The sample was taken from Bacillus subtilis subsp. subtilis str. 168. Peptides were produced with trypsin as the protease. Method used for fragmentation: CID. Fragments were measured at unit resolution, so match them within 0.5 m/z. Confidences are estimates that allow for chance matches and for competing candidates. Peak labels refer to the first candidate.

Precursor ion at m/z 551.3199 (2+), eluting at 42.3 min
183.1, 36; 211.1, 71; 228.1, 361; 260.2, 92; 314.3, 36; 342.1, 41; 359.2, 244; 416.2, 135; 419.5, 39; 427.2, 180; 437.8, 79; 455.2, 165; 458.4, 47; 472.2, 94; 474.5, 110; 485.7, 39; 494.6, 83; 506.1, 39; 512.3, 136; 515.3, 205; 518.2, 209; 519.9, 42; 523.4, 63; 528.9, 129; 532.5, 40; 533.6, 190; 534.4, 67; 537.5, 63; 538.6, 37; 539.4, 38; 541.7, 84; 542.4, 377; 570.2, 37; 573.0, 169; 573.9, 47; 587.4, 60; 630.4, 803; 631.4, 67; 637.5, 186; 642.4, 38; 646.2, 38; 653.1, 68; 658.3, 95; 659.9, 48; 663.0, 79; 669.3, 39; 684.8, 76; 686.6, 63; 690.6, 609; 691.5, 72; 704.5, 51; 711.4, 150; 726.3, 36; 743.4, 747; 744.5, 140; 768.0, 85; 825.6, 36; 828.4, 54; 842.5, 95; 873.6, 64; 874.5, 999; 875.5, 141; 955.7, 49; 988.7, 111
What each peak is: 260.2 (y2), 416.2 (y4), 515.3 (y5), 630.4 (y6), 743.4 (y7), 874.5 (y8), 437.8 (y8^2+), 988.7 (y9), 228.1 (b2), 472.2 (b4), 587.4 (b5), 842.5 (b8), 955.7 (b9), 211.1 (b2-NH3), 342.1 (b3-NH3), 455.2 (b4-NH3), 570.2 (b5-NH3), 669.3 (b6-NH3), 359.2 (b3 or y3), 542.4 (precursor-H2O^2+), 631.4 (y6 13C), 744.5 (y7 13C), 875.5 (y8 13C)
Assignment: LNMLN(+0.98)VGVIK - 99%
Theoretical neutral mass: 1100.6264 Da | Mass error: -1.0 ppm | Matched intensity: 58% | Protein match: UPF0435 protein YfkK (yfkK, O35019) | Location: 20-29 | Measured neutral mass: 1100.625 Da